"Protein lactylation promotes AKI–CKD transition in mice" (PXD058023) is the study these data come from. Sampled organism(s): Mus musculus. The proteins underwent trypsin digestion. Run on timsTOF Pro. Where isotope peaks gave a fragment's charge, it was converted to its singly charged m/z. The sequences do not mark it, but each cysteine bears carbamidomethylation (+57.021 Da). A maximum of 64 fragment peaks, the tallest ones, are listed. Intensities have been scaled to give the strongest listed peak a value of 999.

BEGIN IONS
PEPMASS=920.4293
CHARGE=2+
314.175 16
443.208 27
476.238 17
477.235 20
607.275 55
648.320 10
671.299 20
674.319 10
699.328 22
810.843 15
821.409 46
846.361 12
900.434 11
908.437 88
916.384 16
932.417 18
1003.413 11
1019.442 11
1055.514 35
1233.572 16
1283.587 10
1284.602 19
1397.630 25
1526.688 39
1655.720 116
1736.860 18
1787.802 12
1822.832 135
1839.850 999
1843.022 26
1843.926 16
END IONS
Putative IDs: {"AIEENNNFSK(hib)MAEEK": "weak, 45%", "ALEENNNFSK(hib)MAEEK": "weak, 45%"}
Mass alone cannot separate the I and L versions.
Measured neutral mass: 1838.844 Da
Peak assignments (best match): 314.175 -> b3+, 443.208 -> b4+, 476.238 -> y4+, 607.275 -> y5+, 671.299 -> b6+, 699.328 -> y11++, 821.409 -> y6+, 908.437 -> y7+, 932.417 -> b8+, 1019.442 -> b9+, 1055.514 -> y8+, 1233.572 -> b10+, 1283.587 -> y10+, 1397.630 -> y11+, 1526.688 -> y12+, 1655.720 -> y13+, 1839.850 -> p+